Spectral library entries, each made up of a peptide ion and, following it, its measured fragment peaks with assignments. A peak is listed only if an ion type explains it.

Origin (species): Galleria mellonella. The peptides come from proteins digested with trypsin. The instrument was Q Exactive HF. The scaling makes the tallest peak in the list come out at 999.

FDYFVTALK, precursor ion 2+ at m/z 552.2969
235.108	999 "a2"
260.197	434 "y2"
263.103	686 "b2"
330.182	180 "int. FVT-H2O"
331.236	299 "y3"
348.195	178 "int. FVT"
419.229	173 "int. FVTA"
426.166	319 "b3"
432.283	704 "y4"
531.352	635 "y5"
678.422	741 "y6"
841.483	646 "y7"
956.511	410 "y8"
Confidence: secure, 99%